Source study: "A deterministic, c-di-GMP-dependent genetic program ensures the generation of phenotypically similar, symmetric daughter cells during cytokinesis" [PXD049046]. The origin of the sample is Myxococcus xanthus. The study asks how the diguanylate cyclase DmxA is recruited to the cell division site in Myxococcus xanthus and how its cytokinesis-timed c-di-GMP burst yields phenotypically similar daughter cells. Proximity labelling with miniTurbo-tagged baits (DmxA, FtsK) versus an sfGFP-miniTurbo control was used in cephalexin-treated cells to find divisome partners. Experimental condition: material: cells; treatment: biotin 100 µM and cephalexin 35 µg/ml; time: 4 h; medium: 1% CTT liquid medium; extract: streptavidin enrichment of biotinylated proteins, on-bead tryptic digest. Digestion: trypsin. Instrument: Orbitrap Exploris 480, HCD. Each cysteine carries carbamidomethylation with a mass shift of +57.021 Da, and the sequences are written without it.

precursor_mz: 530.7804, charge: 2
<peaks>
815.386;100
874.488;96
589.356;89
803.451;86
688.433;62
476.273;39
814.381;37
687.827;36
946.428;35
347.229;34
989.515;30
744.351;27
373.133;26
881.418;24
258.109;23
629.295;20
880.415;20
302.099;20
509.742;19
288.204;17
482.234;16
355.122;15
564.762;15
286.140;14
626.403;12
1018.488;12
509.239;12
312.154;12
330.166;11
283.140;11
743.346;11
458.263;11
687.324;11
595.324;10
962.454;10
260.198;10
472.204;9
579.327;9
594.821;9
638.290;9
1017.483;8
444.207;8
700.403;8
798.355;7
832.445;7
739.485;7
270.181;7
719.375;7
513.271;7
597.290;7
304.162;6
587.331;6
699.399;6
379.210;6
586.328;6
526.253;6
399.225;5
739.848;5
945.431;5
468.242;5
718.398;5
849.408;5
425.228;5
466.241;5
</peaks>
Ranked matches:
- ADADVLESIK, uncertain
- ADADVIESIK, uncertain
Observed mass: 1059.546 Da
Annotated peaks for the leading candidate: 258.109 = b(3)+ | 260.198 = y(2)+ | 286.140 = int. ADV | 302.099 = int. DAD | 312.154 = int. LES-H2O | 330.166 = int. LES | 347.229 = y(3)+ | 355.122 = b(4)-H2O+ | 373.133 = b(4)+ | 399.225 = int. ADVL | 444.207 = a(5)+ | 458.263 = y(4)-H2O+ | 472.204 = b(5)+ | 476.273 = y(4)+ | 589.356 = y(5)+ | 803.451 = y(7)+ | 874.488 = y(8)+ | 989.515 = y(9)+
Likely co-fragmented peptide: IMANFGYSR, 2+, precursor 529.76. Ions: 482.234 = y(4)+ | 743.346 = y(6)+ | 814.381 = y(7)+ | 945.431 = y(8)+